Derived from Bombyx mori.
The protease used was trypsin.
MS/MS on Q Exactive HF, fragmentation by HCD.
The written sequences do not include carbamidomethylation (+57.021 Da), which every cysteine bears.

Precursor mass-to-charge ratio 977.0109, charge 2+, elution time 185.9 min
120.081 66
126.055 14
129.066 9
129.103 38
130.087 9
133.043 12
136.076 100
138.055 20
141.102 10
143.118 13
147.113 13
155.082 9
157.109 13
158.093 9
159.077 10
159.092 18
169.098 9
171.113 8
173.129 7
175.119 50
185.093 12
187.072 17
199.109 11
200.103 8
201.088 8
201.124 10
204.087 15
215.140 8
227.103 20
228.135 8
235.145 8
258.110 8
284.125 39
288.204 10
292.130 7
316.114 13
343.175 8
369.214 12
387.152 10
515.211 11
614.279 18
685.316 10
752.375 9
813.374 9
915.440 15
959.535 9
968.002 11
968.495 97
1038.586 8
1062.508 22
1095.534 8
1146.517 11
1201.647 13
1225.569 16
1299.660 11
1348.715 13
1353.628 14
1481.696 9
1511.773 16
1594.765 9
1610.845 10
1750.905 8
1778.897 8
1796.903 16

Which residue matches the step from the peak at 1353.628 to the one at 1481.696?
gap=128.068; residue=glutamine (Q); residue mass=128.059

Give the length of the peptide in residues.
15 residues long.

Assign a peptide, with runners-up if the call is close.
RGEVYFYFYQQLLAR
P(correct): 99%

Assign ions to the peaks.
175.12 → y1
1038.59 → y8
1201.65 → y9
1348.72 → y10
1511.77 → y11
1610.85 → y12
1796.90 → y14
343.18 → b3
752.38 → b6
915.44 → b7
1062.51 → b8
1225.57 → b9
1353.63 → b10
1481.70 → b11
1594.77 → b12
1778.90 → b14
157.11 → y1-H2O
158.09 → y1-NH3
1750.91 → a14
968.00 → p-H2O 2+
968.50 → p-NH3 2+
159.08 → int. GE-CO
187.07 → int. GE
292.13 → int. YQ
120.08 → F immonium
136.08 → Y immonium